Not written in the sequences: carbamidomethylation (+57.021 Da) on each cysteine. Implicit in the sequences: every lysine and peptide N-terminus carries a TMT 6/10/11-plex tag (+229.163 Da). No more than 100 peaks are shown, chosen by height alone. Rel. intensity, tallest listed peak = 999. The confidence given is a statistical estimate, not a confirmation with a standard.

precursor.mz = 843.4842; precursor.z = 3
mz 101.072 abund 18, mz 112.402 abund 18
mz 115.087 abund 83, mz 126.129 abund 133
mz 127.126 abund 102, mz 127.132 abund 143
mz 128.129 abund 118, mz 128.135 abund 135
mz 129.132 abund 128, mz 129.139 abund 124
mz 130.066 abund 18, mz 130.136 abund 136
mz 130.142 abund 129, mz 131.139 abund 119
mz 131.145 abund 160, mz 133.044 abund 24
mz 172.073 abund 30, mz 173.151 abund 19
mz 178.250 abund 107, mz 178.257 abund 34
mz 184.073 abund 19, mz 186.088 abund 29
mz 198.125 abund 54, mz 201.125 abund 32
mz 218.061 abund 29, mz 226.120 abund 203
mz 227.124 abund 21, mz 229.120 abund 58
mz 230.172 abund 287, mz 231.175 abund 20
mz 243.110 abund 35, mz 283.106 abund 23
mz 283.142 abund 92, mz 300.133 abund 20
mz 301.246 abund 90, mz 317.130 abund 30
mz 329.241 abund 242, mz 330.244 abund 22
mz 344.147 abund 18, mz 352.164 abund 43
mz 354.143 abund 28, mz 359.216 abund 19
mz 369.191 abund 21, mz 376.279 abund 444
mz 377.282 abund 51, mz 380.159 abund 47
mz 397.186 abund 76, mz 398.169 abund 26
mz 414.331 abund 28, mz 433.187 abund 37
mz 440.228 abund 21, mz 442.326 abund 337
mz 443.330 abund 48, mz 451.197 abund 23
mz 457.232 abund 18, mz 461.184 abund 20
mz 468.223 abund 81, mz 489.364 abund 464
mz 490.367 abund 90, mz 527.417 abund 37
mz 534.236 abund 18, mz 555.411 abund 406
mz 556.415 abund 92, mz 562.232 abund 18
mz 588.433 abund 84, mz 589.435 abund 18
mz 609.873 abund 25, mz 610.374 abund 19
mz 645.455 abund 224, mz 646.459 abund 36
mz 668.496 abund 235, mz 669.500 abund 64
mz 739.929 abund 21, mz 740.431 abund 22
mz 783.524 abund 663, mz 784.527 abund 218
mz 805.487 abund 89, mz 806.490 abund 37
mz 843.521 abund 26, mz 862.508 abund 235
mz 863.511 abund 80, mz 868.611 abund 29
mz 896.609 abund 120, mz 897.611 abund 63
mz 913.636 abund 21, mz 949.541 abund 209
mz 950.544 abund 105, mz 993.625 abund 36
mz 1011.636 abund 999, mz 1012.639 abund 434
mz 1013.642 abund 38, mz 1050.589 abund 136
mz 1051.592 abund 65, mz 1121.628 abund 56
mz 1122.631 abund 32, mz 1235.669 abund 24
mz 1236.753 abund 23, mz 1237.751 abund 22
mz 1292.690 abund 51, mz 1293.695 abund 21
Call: VLLLDLDPQGNATSGCGVIK
Confidence in the match: confident
Competing matches: none found
Formula: C105[13C]8H192N26[15N]2O34S
Explained intensity: 93%
Bond coverage: 18 of 19
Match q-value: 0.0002
Protein: Sporulation initiation inhibitor protein Soj (Dhaf_4954, B8G0L0)
Organism: Desulfitobacterium hafniense
Peaks accounted for: immonium Q at 101.072, reporter ion at 126.129, reporter ion at 127.126, reporter ion at 127.132, reporter ion at 128.129, reporter ion at 128.135, reporter ion at 129.132, reporter ion at 129.139, reporter ion at 130.136, reporter ion at 130.142, reporter ion at 131.139, reporter ion at 131.145, immonium C(cam) at 133.044, int GN at 172.073, int QG at 186.088, int PQ-CO at 198.125, int LD-CO at 201.125, int GC at 218.061, int PQ at 226.120, int PQ M+1 at 227.124, int LD at 229.120, tag ion at 230.172, tag ion M+1 at 231.175, int GNA at 243.110, int PQG at 283.142, int QGN at 300.133, a1 at 301.246, int CGV at 317.130, b1 at 329.241, b1 M+1 at 330.244, int DLD at 344.147, y1 at 376.279, y1 M+1 at 377.282, int PQGN at 397.186, int DPQG at 398.169, a2 at 414.331, b2 at 442.326, b2 M+1 at 443.330, int LDLD at 457.232, int PQGNA at 468.223, y2 at 489.364, y2 M+1 at 490.367, a3 at 527.417, b3 at 555.411, b3 M+1 at 556.415, y3 at 588.433, y3 M+1 at 589.435, y4 at 645.455, y4 M+1 at 646.459, b4 at 668.496, b4 M+1 at 669.500, b5 at 783.524, b5 M+1 at 784.527, y5 at 805.487, y5 M+1 at 806.490, y6 at 862.508, y6 M+1 at 863.511, a6 at 868.611, b6 at 896.609, b6 M+1 at 897.611, y7 at 949.541, y7 M+1 at 950.544, b7-H2O at 993.625, b7 at 1011.636, b7 M+1 at 1012.639, b7 M+2 at 1013.642, y8 at 1050.589, y8 M+1 at 1051.592, y9 at 1121.628, y9 M+1 at 1122.631, y10 at 1235.669, b9 at 1236.753, b9 M+1 at 1237.751, y11 at 1292.690, y11 M+1 at 1293.695

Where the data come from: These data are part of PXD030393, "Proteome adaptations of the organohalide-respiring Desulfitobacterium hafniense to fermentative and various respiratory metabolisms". The sample was taken from Desulfitobacterium hafniense DCB-2. Recorded for this sample: strain: DCB-2; material: cells; extract: OFF-Gel peptide fraction; fraction: 01. Digestion was done with trypsin. Fragmentation: HCD; instrument: Orbitrap Fusion Lumos.